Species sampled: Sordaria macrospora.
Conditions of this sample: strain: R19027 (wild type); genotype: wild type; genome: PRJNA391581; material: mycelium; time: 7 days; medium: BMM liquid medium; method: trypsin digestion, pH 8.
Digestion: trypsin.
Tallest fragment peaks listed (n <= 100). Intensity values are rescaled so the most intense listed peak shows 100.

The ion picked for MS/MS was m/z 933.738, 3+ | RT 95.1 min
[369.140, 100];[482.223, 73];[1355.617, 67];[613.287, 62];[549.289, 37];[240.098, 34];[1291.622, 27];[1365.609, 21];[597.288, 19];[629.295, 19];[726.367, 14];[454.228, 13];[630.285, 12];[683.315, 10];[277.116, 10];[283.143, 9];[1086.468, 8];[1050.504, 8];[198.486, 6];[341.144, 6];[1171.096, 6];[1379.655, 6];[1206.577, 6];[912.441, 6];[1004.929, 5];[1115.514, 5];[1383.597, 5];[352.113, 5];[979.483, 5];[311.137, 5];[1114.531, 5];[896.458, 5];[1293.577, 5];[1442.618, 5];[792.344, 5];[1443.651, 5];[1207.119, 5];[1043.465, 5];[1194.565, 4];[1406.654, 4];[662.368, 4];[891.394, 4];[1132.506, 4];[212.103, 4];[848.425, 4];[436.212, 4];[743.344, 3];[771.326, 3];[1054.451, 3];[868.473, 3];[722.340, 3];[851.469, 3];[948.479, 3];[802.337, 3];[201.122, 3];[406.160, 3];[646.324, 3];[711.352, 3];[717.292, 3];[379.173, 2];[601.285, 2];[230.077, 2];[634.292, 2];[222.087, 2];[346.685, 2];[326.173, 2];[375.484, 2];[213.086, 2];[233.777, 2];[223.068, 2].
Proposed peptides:
1. [-17.0265]-QQELFYFEEC[+57.0215]SPGSAMWLPHGM[+15.9949]R [very strong]
Modified residues: cyclisation to pyroglutamate on the N-terminus, carbamidomethylation on C10 and oxidation on M22
Molecular formula: C125H175N31O37S3
Bonds covered: 12 of 22
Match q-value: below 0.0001
Source protein: threonine--tRNA ligase (SMACR_03505, A0A8S8ZFC1)
Organism: Sordaria macrospora
Precursor neutral mass: 2798.192 Da
Order taken from the database: Q1-Q2, F7-S11, P12-G13, A15-M16, P19-H20, G21-R23
Interpreted peaks: b3 = 369.140; b4 = 482.223; y12 = 1355.617; y5 = 613.287; y5-CH4SO = 549.289; b2 = 240.098; b5 = 629.295; y6 = 726.367; a4 = 454.228; int(FE) = 277.116; int(FY-CO) = 283.143; a3 = 341.144; y7 = 912.441; b3-NH3 = 352.113; int(FY) = 311.137; y9 = 1114.531; b6 = 792.344; y6-CH4SO = 662.368; a2 = 212.103; int(FEE) = 406.160; y3 = 379.173; y10^2+ = 601.285; b2-H2O = 222.087; b2-NH3 = 223.068